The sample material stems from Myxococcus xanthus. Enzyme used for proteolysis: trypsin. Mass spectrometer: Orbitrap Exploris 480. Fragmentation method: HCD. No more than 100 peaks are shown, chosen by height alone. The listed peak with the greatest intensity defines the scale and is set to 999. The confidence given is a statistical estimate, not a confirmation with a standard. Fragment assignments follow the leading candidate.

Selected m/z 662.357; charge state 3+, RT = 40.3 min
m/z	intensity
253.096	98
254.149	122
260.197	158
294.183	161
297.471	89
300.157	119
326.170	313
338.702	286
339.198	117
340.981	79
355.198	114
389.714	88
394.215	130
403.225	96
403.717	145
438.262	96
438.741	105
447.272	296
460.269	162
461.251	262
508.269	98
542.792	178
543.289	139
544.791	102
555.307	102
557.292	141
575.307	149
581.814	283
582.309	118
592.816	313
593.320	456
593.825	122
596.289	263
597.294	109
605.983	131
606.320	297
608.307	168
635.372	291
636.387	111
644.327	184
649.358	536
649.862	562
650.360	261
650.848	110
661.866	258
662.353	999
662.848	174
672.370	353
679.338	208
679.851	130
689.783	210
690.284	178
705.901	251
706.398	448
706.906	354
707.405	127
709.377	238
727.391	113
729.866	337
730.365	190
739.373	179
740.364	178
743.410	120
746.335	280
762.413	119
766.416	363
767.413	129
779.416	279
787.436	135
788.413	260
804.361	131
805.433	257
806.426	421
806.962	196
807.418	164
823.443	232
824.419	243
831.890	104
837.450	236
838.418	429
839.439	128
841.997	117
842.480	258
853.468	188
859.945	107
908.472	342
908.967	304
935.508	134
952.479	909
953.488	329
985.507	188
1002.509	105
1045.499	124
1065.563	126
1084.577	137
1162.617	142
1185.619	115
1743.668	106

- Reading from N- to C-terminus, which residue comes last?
  Lysine (K)

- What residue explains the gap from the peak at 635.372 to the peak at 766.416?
  The gap equals 131.044 and corresponds to methionine (M), which has a residue mass of 131.040.

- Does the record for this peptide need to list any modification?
  No, none to report.

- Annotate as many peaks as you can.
  662.35 (prec^3); 952.48 (y8); 806.43 (b7-NH3); 766.42 (y6); 953.49 (y8 isotope); 326.17 (int(PID)); 447.27 (int(VLHP)); 635.37 (y5); 581.81 (y10^2); 461.25 (b4-NH3); 805.43 (b7-H2O); 837.45 (y7); 823.44 (b7); 740.36 (b13^2); 460.27 (b4-H2O); 260.20 (y2); 403.72 (b7-NH3^2); 1162.62 (y10); 767.41 (y6 isotope); 1065.56 (y9); 300.16 (int(IDA)); 403.23 (b7-H2O^2)

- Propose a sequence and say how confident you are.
  1) QVLHPFTPIDAMEFVLK	secure

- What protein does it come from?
  Transcription termination factor Rho (rho, A0A7Y4HGW1), residues 387 to 403.

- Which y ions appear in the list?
  y2, y5, y6, y7, y8, y9 and y10.

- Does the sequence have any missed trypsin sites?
  Zero.

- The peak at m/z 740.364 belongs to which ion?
  m/z 740.364 is identified as b13^2, representing the first 13 residues (QVLHPFTPIDAME), charge 2+.